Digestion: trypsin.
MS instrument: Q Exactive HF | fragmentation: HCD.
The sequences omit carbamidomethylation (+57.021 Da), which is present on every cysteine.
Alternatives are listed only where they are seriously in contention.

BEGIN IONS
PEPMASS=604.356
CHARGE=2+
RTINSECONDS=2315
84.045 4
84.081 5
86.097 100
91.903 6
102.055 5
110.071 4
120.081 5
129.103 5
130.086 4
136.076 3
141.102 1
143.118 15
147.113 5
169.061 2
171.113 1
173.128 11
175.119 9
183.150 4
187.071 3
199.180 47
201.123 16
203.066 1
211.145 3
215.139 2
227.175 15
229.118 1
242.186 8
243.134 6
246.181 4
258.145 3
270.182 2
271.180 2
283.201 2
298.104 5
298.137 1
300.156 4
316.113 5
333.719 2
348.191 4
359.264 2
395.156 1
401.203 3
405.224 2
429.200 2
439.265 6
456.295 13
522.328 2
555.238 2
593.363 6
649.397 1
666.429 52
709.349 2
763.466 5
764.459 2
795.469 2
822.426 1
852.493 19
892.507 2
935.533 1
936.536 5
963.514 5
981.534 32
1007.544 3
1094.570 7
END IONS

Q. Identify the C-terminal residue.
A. R = arginine.

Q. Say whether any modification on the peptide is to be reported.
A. Negative.

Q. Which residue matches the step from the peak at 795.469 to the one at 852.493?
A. Between the peaks lies a gap of 57.024, matching glycine (G), for which the residue mass is 57.021.

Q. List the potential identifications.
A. LIEGEPLPALR
Posterior probability: 99%
Alternatives: n/a

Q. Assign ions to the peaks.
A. imm(L/I) = 86.097, y6 = 666.429, a2 = 199.180, y9 = 981.534, y8 = 852.493, b2 = 227.175, y4 = 456.295, y1 = 175.119, y4-NH3 = 439.265, int IE = 243.134, int EGE-H2O = 298.104, int EGE = 316.113, imm(E) = 102.055, int PL-CO = 183.150, int IEG = 300.156, imm(E-H2O) = 84.045, int EG = 187.071, int PL = 211.145, y6²⁺ = 333.719, int EG-H2O = 169.061, int IE-CO = 215.139, y7 = 795.469, y2-NH3 = 271.180, int IEGE = 429.200, y6-NH3 = 649.397

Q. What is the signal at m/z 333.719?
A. For m/z 333.719, the assignment is y6²⁺: the last 6 residues (PLPALR), charge 2+.

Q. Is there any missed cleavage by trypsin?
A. Missed sites: 0.

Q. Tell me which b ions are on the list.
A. b2.